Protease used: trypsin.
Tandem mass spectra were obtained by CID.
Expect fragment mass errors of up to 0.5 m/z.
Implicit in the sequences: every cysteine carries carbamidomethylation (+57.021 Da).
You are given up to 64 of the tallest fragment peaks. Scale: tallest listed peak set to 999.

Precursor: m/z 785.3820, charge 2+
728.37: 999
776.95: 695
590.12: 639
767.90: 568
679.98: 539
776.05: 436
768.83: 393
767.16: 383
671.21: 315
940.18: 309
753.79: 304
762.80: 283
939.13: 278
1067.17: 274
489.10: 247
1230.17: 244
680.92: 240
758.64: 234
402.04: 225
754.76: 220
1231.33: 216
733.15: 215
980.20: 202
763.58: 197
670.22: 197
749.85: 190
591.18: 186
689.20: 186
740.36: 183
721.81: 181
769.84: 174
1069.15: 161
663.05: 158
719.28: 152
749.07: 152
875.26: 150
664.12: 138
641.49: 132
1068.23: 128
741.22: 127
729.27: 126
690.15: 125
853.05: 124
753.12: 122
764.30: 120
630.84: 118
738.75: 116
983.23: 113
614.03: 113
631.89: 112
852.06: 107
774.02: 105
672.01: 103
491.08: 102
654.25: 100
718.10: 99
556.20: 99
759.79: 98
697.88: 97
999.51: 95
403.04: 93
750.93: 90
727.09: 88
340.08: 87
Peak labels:
b3 340.08
y4 402.04
y5 489.10
y6 590.12
y6+i 591.18
b5-NH3 614.03
y12(2+) 679.98
y7 689.20
b6 718.10
y13(2+) 728.37
precursor-H2O(2+) 776.05
precursor-NH3(2+) 776.95
y8 852.06
y9 939.13
b8 980.20
y10 1067.17
y10+i 1068.23
Sequence: NPQYQSYVTSPSAK
Confidence: 99%
Mods: none | Molecular formula: C69H104N18O24 | Calculated mass: 1568.7471 Da | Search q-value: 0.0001 | Order taken from the database: P11-K14